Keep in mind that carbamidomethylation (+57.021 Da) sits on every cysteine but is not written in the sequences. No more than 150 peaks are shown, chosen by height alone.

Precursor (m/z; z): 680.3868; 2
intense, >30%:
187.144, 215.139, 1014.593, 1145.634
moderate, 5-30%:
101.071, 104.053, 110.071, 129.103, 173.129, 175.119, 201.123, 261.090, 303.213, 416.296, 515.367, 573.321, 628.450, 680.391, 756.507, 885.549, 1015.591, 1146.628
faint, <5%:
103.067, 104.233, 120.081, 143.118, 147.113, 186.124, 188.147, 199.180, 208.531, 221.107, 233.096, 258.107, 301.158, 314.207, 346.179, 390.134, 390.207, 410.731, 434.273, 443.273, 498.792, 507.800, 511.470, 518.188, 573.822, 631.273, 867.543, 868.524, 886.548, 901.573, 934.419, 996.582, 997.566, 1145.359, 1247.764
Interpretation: TIMEEQLVLKR (99%)
Theoretical neutral mass: 1358.7592 Da; Share of listed intensity explained: 83%; Cleavages seen: 9 of 10; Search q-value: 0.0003; Source protein: Complex I assembly factor ACAD9, mitochondrial (ACAD9, Q9H845); Residues: 522-532; Organism: Homo sapiens; Observed mass: 1358.759 Da
Interpreted peaks:
mz,ion
175.119,y1
303.213,y2
416.296,y3
515.367,y4
628.450,y5
756.507,y6
885.549,y7
1014.593,y8
507.800,y8^2+
1145.634,y9
573.321,y9^2+
215.139,b2
346.179,b3
867.543,y7-18
868.524,y7-17
434.273,y7-18^2+
996.582,y8-18
997.566,y8-17
498.792,y8-18^2+
187.144,a2
233.096,int. ME-28
258.107,int. EQ
261.090,int. ME
390.134,int. MEE
518.188,int. MEEQ
101.071,immonium Q
104.053,immonium M
188.147,a2 iso1
573.822,y9^2+ iso1
886.548,y7 iso1
1015.591,y8 iso1
1146.628,y9 iso1

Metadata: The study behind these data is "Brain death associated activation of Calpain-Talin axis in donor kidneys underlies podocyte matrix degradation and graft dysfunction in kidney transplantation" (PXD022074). Sample: Homo sapiens. Sample details: run type: fraction series; material: kidney cortex biopsy, pooled; fraction: gel slice 12. The digesting enzyme was trypsin. The mass spectrometer was Q Exactive HF.